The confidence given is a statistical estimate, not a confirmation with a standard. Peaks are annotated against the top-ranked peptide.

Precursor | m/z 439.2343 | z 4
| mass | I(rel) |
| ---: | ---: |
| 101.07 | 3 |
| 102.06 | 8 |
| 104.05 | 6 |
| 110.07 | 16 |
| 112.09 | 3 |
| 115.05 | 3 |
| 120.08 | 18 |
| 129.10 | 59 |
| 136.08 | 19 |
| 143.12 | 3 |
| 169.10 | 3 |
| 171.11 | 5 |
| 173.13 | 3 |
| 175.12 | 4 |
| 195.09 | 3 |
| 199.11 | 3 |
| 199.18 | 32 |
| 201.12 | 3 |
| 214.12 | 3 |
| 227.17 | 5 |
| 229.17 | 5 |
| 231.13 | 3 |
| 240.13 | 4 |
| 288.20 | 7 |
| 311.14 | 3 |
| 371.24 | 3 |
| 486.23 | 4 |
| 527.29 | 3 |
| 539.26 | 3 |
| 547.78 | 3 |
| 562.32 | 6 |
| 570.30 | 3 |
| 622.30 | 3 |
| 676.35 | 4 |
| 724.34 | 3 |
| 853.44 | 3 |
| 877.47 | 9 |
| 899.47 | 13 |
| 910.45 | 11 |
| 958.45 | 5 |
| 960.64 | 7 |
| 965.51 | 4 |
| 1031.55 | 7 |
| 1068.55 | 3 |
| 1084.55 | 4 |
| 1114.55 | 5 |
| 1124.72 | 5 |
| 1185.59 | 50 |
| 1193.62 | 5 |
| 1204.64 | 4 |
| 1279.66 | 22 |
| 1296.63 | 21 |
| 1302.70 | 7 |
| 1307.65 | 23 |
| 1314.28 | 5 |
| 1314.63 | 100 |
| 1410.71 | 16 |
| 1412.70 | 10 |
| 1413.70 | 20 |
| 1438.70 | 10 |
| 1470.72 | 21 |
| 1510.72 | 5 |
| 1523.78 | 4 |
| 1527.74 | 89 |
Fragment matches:
m/z 724.34: y6
m/z 958.45: y8
m/z 1114.55: y9
m/z 1185.59: y10
m/z 1314.63: y11
m/z 1413.70: y12
m/z 1470.72: y13
m/z 1527.74: y14
m/z 227.17: b2
m/z 1296.63: y11-H2O
m/z 1510.72: y14-NH3
m/z 199.18: a2
m/z 115.05: internal GG
m/z 143.12: internal IG-CO
m/z 171.11: internal IG
m/z 214.12: internal GGV
m/z 102.06: immonium E
m/z 104.05: immonium M
m/z 110.07: immonium H
m/z 112.09: immonium R-NH3
m/z 136.08: immonium Y
Potential peptides:
1) IIGGVEARPHSRPYMA	confident
Modified residues: none
Molecular formula: C77H124N24O21S
Theoretical neutral mass: 1752.9094 Da
Bonds covered: 8 of 15
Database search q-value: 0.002
Protein match: Mast cell protease 1 (Mcpt1, P11034)
Position in protein: 21-36
Neutral mass: 1752.908 Da
Residues whose order the peaks leave open: P9-H10, S11-A16

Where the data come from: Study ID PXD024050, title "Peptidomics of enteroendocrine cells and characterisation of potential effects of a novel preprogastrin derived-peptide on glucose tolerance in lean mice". Species sampled: Mus musculus. A protease was not used on the sample before the peptides were measured. The instrument was Q Exactive.